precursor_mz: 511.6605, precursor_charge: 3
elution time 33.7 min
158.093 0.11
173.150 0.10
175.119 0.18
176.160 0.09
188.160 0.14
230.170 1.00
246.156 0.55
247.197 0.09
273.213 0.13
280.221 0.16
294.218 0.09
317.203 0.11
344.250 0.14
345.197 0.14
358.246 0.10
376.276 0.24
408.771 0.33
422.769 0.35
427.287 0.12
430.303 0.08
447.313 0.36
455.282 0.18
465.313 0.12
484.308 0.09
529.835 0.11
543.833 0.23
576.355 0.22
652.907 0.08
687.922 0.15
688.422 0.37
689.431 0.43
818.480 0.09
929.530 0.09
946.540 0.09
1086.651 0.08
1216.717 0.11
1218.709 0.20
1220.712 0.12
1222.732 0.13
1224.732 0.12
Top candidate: (tmt)-K(tmt)QELEAK(tmt) (secure)
Mass error: +3.5 ppm; Bond coverage: 6 of 6; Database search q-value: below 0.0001; Protein's organism: Mus musculus; Measured neutral mass: 1531.960 Da; Order not fixed by the main ion series: none
Interpreted peaks: {"230.170": "whole tag", "294.218": "b1^2", "358.246": "b2^2", "376.276": "y1", "422.769": "b3^2", "447.313": "y2", "543.833": "b5^2", "576.355": "y3", "689.431": "y4", "818.480": "y5", "946.540": "y6", "1086.651": "b5"}

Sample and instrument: This sample is of Mus musculus origin. Sample details: material: skeletal muscle. Digestion protease: trypsin. The mass spectrometer used for acquisition was Q Exactive HF.